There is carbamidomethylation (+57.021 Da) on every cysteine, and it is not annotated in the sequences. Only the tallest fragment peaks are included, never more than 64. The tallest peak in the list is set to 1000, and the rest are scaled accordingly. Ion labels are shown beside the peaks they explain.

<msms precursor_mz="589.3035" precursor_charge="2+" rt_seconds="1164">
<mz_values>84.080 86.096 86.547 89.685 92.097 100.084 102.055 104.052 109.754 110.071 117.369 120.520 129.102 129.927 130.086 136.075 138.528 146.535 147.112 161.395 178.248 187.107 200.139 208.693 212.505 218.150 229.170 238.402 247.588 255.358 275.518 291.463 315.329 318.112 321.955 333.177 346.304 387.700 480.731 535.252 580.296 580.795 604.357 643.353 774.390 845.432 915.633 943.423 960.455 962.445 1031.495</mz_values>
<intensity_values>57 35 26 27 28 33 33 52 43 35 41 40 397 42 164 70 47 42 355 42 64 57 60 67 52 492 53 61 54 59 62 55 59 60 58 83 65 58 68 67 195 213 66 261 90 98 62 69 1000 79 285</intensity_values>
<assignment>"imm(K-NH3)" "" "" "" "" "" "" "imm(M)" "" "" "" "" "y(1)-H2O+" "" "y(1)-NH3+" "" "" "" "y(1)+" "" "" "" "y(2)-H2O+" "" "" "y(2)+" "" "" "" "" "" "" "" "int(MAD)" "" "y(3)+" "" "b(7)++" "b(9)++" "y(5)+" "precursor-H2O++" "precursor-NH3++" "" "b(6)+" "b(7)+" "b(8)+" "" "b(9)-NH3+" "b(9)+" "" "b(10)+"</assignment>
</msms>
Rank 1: RTVASQMADAK [high, 99%]
Chemical formula: C47H84N16O17S
Precursor mass error: +0.3 ppm
Cleavages seen: 5 of 10
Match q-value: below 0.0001
Source protein: DNA topoisomerase 1 (topA, A0A2D3L6X6)
Location: 380-390
Organism: Prevotella intermedia
Neutral mass: 1176.592 Da

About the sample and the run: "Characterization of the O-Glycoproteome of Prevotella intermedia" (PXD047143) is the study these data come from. Sample organism: Prevotella intermedia ATCC 25611 = DSM 20706. The sample: strain: ATCC 25611. The digest was prepared with trypsin. The peptides were measured on Orbitrap Fusion Lumos.